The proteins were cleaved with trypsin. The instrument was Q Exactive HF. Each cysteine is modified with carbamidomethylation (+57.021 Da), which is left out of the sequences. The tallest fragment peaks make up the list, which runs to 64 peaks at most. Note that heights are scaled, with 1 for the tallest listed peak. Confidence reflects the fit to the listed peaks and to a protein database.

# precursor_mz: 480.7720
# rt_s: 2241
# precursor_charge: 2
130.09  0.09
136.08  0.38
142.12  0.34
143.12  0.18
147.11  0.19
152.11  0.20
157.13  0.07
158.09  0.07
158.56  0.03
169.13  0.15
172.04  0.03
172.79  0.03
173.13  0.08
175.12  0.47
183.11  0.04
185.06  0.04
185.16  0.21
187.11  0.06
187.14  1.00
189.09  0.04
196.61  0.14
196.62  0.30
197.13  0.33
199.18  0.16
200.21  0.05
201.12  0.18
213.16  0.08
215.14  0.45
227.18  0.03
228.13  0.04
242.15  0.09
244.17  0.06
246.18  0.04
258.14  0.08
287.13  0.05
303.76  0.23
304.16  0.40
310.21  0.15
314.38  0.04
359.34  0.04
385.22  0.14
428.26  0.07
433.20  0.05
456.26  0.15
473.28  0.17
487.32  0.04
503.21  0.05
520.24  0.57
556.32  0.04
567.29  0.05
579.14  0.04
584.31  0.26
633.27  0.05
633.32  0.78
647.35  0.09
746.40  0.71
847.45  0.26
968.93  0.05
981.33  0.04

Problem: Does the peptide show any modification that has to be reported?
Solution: Modifications to report: none.

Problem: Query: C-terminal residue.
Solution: Arginine [R].

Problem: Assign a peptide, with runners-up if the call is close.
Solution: LTILSEER, firm, 99%

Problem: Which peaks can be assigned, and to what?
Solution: 158.09 = y1-NH3; 173.13 = LS-CO internal; 175.12 = y1; 183.11 = LS-H2O internal; 187.14 = a2; 197.13 = b2-H2O; 199.18 = IL-CO internal; 201.12 = LS internal; 215.14 = b2; 227.18 = IL internal; 287.13 = y2-NH3; 304.16 = y2; 310.21 = b3-H2O; 433.20 = y3; 503.21 = y4-NH3; 520.24 = y4; 633.32 = y5; 746.40 = y6; 847.45 = y7
Probable co-eluting peptide: RVEAQLQELQVK, charge 3, m/z 480.94; its peaks: 147.11 = y1; 246.18 = y2; 385.22 = b3; 456.26 = b4; 487.32 = y4; 584.31 = b5